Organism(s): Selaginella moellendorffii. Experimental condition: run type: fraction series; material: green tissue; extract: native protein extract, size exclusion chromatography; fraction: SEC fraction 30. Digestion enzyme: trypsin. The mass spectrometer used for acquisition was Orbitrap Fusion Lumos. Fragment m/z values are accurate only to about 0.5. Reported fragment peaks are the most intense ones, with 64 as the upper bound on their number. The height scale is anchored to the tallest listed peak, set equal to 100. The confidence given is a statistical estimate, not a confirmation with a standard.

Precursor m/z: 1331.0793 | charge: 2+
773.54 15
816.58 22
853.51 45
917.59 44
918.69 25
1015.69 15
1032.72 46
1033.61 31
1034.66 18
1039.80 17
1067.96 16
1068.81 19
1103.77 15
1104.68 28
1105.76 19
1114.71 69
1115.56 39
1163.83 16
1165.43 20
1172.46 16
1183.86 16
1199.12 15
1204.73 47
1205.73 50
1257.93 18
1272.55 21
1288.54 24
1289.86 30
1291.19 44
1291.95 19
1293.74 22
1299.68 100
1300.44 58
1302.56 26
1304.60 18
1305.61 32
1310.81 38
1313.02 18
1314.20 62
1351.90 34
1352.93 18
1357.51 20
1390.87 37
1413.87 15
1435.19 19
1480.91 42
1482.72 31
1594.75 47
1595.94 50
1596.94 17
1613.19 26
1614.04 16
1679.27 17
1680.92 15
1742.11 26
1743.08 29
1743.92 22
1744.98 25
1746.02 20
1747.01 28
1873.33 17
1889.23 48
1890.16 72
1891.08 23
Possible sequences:
1) GM(ox)QTPLEFFNEFTADTGNTSYM(ox)K, 0.99
Modified residues: oxidation on M2 and oxidation on M22; Molecular formula: C116H169N27O41S2; Precursor error: +1.1 ppm; Matched intensity: 40%; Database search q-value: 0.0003; Measured neutral mass: 2660.144 Da
Labelled peaks:
* 1114.71 = y19^2+
* 1595.94 = y14 13C
* 1889.23 = y16
* 1594.75 = y14
* 1204.73 = y11
* 1032.72 = y9
* 917.59 = y8
* 1480.91 = y13
* 1310.81 = b11
* 1351.90 = y12
* 1033.61 = y9 13C
* 1743.08 = y15 13C
* 1742.11 = y15
* 918.69 = y8 13C
* 816.58 = y7
* 1293.74 = b11-NH3
* 1165.43 = y20^2+
* 1352.93 = y12 13C
* 1039.80 = a9
* 1163.83 = b10-H2O
* 1067.96 = b9
* 1103.77 = y10
* 773.54 = b7
* 1015.69 = y9-NH3